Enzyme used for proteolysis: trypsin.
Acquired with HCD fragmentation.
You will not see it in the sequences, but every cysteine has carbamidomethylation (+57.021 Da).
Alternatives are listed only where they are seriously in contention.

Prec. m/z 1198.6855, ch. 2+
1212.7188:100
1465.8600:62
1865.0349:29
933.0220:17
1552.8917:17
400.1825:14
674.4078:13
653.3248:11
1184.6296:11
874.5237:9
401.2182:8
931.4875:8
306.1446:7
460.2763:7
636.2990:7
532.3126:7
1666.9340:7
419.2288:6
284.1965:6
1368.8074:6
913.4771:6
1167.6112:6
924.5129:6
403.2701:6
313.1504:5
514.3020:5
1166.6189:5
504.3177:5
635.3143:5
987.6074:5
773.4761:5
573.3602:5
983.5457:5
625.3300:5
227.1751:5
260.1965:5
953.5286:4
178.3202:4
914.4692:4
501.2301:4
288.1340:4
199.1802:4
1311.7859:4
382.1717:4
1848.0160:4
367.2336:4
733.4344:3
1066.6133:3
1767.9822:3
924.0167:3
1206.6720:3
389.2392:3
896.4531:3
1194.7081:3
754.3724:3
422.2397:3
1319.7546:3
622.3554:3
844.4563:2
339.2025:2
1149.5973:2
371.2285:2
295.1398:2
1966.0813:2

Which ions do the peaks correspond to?
260.1965 y2, 389.2392 y3, 460.2763 y4, 573.3602 y5, 674.4078 y6, 773.4761 y7, 874.5237 y8, 987.6074 y9, 1212.7188 y11, 1311.7859 y12, 1368.8074 y13, 1465.8600 y14, 733.4344 y14(2+), 1552.8917 y15, 1666.9340 y16, 1767.9822 y17, 1865.0349 y18, 933.0220 y18(2+), 1966.0813 y19, 983.5457 y19(2+), 227.1751 b2, 284.1965 b3, 532.3126 b5, 844.4563 b8, 931.4875 b9, 1184.6296 b12, 371.2285 y3-18, 1194.7081 y11-18, 1848.0160 y18-17, 924.0167 y18-18(2+), 924.5129 y18-17(2+), 514.3020 b5-18, 913.4771 b9-18, 914.4692 b9-17, 1166.6189 b12-18, 1167.6112 b12-17, 199.1802 a2, 504.3177 a5, 288.1340 int GFT-18, 295.1398 int PTN-18, 306.1446 int GFT, 313.1504 int PTN, 339.2025 int PQL, 400.1825 int PTNS, 419.2288 int LGFT

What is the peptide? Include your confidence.
LLGFTPTNSPGVPQLTVTLAELK
Assignment confidence: 0.90

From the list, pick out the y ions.
y2, y3, y4, y5, y6, y7, y8, y9, y11, y12, y13, y14, y15, y16, y17, y18 and y19.

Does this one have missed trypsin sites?
No missed cleavages.